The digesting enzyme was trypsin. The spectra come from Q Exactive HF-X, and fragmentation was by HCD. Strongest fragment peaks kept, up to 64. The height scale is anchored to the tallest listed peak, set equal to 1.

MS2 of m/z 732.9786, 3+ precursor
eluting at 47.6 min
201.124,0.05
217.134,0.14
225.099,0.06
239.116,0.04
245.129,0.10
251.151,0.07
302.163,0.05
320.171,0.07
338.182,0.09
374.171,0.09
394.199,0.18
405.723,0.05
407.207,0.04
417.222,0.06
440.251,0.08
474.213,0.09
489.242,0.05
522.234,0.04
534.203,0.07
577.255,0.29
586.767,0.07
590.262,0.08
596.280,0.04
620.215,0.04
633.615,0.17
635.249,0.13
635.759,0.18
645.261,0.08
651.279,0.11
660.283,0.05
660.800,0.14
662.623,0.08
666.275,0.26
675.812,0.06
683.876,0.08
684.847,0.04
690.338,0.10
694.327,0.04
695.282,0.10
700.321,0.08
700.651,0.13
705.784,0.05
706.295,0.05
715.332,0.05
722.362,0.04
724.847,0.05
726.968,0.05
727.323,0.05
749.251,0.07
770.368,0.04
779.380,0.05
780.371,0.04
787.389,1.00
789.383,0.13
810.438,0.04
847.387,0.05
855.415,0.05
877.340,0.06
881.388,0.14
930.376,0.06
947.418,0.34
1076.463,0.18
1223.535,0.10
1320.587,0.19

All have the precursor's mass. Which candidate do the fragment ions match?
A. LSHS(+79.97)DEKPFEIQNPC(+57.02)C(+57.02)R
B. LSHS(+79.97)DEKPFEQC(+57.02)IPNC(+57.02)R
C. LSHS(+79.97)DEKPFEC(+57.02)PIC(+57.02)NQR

It is C, LSHS(+79.97)DEKPFEC(+57.02)PIC(+57.02)NQR. Matches (b and y ions) = 13 for A, 14 for B and 19 for C.

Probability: 0.99
Annotation: [(787.389, "y6"), (947.418, "y7"), (577.255, "y4"), (666.275, "y15^3"), (1320.587, "y10"), (1076.463, "y8"), (394.199, "y6^2"), (660.800, "y10^2"), (881.388, "y14-98^2"), (217.134, "internal-PF-28"), (700.651, "parent-98^3 13C"), (651.279, "b6-98"), (695.282, "y16^3"), (690.338, "y5"), (1223.535, "y9"), (245.129, "internal-PF"), (338.182, "b3"), (374.171, "internal-PFE"), (474.213, "y7^2"), (700.321, "parent-98^3"), (320.171, "b3-18"), (749.251, "b6"), (534.203, "internal-PFEC(+57.02)"), (877.340, "b7"), (225.099, "internal-SH"), (930.376, "y14^2"), (417.222, "y3"), (726.968, "parent-18^3"), (779.380, "b7-98"), (201.124, "b2"), (724.847, "y11^2"), (705.784, "b11^2"), (620.215, "b5"), (522.234, "b5-98"), (770.368, "y6-17"), (407.207, "b4-98"), (780.371, "y12-18^2")]